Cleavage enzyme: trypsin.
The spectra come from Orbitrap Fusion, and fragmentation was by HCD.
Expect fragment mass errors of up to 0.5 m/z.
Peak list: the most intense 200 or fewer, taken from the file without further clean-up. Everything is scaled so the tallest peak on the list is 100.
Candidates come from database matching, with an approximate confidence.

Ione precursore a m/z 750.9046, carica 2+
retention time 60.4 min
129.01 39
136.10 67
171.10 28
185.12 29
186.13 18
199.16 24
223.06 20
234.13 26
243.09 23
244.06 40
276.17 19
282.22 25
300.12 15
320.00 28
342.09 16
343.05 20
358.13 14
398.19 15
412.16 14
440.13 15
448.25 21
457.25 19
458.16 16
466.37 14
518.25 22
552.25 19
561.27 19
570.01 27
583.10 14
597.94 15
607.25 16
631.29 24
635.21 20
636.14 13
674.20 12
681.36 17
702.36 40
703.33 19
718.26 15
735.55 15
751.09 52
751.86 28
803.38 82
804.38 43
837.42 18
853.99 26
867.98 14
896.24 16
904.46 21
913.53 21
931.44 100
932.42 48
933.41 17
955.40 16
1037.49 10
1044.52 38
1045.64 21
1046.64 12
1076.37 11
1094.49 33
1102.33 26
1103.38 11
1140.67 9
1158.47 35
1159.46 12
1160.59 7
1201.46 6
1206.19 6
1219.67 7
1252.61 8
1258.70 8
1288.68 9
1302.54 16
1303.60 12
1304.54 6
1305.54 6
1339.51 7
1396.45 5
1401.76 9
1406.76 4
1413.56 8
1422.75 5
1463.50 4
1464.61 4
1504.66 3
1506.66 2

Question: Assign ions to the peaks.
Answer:
* 276.17 = y(2)
* 518.25 = y(4)
* 631.29 = y(5)
* 702.36 = y(6)
* 803.38 = y(7)
* 931.44 = y(8)
* 466.37 = y(8)^2+
* 1044.52 = y(9)
* 1158.47 = y(10)
* 1401.76 = y(12)
* 343.05 = b(3)
* 440.13 = b(4)-17
* 552.25 = b(5)-18
* 1094.49 = b(10)-18
* 955.40 = a(9)
* 457.25 = b(4) or y(8)-18^2+
* 703.33 = y(6) 13C
* 804.38 = y(7) 13C
* 932.42 = y(8) 13C
* 1045.64 = y(9) 13C
* 1159.46 = y(10) 13C

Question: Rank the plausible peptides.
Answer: VDQNLQTALELTR
Estimated confidence: very strong

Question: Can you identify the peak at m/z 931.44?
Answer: The peak at m/z 931.44 is assigned to y(8), which represents the last 8 residues (QTALELTR), charge 1+.

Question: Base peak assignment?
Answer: At m/z 931.44 the ion is y(8), which denotes the last 8 residues (QTALELTR), charge 1+.

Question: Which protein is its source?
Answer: Importin 7 L homeolog (ipo7.L, O42480), residues 490 to 502; it is shared, with other genes numbering 2.